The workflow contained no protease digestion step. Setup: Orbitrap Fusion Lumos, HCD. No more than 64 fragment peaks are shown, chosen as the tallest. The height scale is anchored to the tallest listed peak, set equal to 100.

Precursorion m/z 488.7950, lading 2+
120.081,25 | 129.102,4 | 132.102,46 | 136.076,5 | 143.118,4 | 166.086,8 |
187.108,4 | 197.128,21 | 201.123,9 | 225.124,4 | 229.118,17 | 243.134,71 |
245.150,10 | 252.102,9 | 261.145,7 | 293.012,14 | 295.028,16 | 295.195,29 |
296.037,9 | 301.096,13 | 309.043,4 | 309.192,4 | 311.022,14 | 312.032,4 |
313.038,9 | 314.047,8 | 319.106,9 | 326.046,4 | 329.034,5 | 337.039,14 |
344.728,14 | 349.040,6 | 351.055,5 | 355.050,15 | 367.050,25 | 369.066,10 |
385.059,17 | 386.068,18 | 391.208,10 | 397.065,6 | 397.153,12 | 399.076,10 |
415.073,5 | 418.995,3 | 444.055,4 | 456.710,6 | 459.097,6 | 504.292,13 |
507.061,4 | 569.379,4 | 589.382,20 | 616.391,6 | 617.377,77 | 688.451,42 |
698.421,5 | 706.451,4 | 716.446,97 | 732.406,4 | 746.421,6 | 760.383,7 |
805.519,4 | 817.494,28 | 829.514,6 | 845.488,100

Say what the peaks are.
m/z 845.488: b7
m/z 716.446: b6
m/z 617.377: b5
m/z 243.134: y2-H2O
m/z 132.102: y1
m/z 688.451: a6
m/z 817.494: a7
m/z 120.081: Imm-F
m/z 589.382: a5
m/z 229.118: internal VE
m/z 504.292: b4
m/z 391.208: b3
m/z 201.123: internal VE-CO
m/z 261.145: y2
m/z 829.514: y7
m/z 309.192: b5(2+)

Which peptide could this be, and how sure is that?
FSRLIVEL
Assignment confidence: confident